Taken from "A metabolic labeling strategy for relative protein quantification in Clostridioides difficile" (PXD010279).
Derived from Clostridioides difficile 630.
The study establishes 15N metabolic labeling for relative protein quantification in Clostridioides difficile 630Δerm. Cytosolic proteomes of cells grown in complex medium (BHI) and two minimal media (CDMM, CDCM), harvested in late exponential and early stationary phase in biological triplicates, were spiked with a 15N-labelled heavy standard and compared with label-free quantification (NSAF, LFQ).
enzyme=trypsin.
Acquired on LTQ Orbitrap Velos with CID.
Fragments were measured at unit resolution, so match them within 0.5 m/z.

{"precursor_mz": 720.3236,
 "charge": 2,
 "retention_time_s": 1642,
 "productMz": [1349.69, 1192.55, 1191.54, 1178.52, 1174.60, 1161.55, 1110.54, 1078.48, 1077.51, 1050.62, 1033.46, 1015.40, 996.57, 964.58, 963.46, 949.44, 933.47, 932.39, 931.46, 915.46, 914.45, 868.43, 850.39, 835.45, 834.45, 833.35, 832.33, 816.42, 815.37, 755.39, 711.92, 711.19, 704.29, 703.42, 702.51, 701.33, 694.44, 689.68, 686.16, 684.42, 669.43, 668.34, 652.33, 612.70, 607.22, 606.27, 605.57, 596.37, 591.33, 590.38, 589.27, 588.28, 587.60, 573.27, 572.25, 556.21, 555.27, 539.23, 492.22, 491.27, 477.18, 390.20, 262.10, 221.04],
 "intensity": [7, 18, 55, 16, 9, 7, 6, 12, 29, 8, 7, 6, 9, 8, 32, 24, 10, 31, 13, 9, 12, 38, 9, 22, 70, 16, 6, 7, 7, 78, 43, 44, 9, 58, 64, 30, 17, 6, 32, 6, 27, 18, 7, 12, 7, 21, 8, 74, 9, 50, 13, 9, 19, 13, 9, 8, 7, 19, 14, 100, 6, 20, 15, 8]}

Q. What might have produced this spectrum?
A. TFNNEDEVTQSR (confident)

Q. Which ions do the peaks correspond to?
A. 262.10 [y2 +SR], 390.20 [y3 +Q], 491.27 [y4 +T], 590.38 [y5 +V], 834.45 [y7 +DE], 963.46 [y8 +E], 1077.51 [y9 +N], 539.23 [y9²⁺], 1191.54 [y10 +N], 596.37 [y10²⁺], 477.18 [b4], 606.27 [b5 +E], 850.39 [b7 +DE], 949.44 [b8 +V], 1178.52 [b10 +TQ], 572.25 [y5-H2O], 573.27 [y5-NH3], 816.42 [y7-H2O], 1174.60 [y10-NH3], 588.28 [b5-H2O], 589.27 [b5-NH3], 832.33 [b7-H2O], 833.35 [b7-NH3], 931.46 [b8-H2O], 932.39 [b8-NH3], 1033.46 [b9-NH3], 1161.55 [b10-NH3], 221.04 [a2], 711.19 [precursor-H2O²⁺], 492.22 [y4 13C], 591.33 [y5 13C], 607.22 [b5 13C], 835.45 [y7 13C], 933.47 [b8-NH3 13C], 964.58 [y8 13C], 1078.48 [y9 13C], 1192.55 [y10 13C]

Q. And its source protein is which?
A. (R)-2-hydroxyisocaproyl-CoA dehydratase alpha subunit (hadB, Q5U924), residues 141 to 152 (not unique: other genes encoding it, 2).

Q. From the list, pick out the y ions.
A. y2, y3, y4, y5, y7, y8, y9 and y10.

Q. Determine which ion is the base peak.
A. m/z 491.27 is due to y4, that is, the last 4 residues (TQSR), charge 1+.

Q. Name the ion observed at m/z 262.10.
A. m/z 262.10 is assigned as y2, that is, the last 2 residues (SR), charge 1+.